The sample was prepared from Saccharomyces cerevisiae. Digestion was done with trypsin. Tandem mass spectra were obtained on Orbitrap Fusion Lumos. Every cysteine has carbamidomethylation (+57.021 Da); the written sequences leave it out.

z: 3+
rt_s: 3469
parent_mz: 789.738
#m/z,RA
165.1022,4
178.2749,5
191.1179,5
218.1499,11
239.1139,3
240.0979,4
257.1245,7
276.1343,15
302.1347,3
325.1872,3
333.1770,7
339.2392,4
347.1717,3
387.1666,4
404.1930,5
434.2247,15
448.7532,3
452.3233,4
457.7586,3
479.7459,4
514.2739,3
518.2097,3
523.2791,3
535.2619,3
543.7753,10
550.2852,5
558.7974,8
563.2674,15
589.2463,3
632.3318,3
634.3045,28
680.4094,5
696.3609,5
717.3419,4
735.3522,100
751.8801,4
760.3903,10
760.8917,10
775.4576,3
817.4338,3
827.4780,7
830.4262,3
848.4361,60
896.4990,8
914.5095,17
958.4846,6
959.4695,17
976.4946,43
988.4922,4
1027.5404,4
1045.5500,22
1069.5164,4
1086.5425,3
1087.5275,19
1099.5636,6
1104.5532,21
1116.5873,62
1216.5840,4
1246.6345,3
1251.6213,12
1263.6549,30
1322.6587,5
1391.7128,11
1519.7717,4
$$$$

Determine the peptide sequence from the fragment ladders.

The precursor ion at m/z 789.738 carries charge 3+, so its neutral mass is 2366.192 Da.

y series, C-terminal residue first, counted from water plus a proton (19.018):
y2 218.1499: +199.1321 = a gap that fits A + K (order open)
y3 333.1770: +115.0271 = D
y4 434.2247: +101.0477 = T
y5 563.2674: +129.0427 = E
y6 634.3045: +71.0371 = A
y7 735.3522: +101.0477 = T
y8 848.4361: +113.0839 = L/I
y9 976.4946: +128.0585 = Q
y10 1104.5532: +128.0586 = Q
y11 1251.6213: +147.0681 = F
y12 1322.6587: +71.0374 = A
Going from the last y ion to the whole peptide (MH+): 1044.54 = an unresolved gap

b ladder, starting at 1.007 for a proton, read from the N-terminus:
b? 339.2392: +338.2319 = an unresolved gap
b? 452.3233: +113.0841 = L/I
b? 680.4094: +228.0861 = a gap that fits M + P, or N + N (order open)
b? 827.4780: +147.0686 = F
b? 914.5095: +87.0315 = S
b? 1045.5500: +131.0405 = M
b? 1116.5873: +71.0373 = A
b? 1263.6549: +147.0676 = F
b? 1391.7128: +128.0579 = Q
b? 1519.7717: +128.0589 = Q

Sequence with mass gaps: [gap 338.2319]L[gap 228.0861]FSMAFQQLTAETD[gap 199.1321]. Leu and Ile weigh the same, so both are written L.

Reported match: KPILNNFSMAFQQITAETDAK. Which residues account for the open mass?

KPI accounts for the 338.2319 gap (calc. 338.232).
NN accounts for the 228.0861 gap (calc. 228.086).
AK accounts for the 199.1321 gap (calc. 199.132).
Whole peptide: calculated 2366.194 Da, measured 2366.192.

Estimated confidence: 99%
Identified fragments: 218.1499 = y2; 333.1770 = y3; 434.2247 = y4; 563.2674 = y5; 634.3045 = y6; 735.3522 = y7; 848.4361 = y8; 976.4946 = y9; 1104.5532 = y10; 1251.6213 = y11; 1322.6587 = y12; 339.2392 = b3; 452.3233 = b4; 680.4094 = b6; 827.4780 = b7; 914.5095 = b8; 457.7586 = b8++; 1045.5500 = b9; 523.2791 = b9++; 1116.5873 = b10; 558.7974 = b10++; 1263.6549 = b11; 632.3318 = b11++; 1391.7128 = b12; 696.3609 = b12++; 1519.7717 = b13; 760.3903 = b13++; 717.3419 = y7-H2O; 830.4262 = y8-H2O; 958.4846 = y9-H2O; 959.4695 = y9-NH3; 479.7459 = y9-H2O++; 1086.5425 = y10-H2O; 1087.5275 = y10-NH3; 543.7753 = y10-H2O++; 896.4990 = b8-H2O; 448.7532 = b8-H2O++; 1027.5404 = b9-H2O; 514.2739 = b9-H2O++; 1099.5636 = b10-NH3; 550.2852 = b10-NH3++; 1246.6345 = b11-NH3; 751.8801 = b13-NH3++; 257.1245 = int QQ; 276.1343 = int FQ; 302.1347 = int TAE; 347.1717 = int AFQ; 404.1930 = int FQQ; 760.8917 = b13++ isotope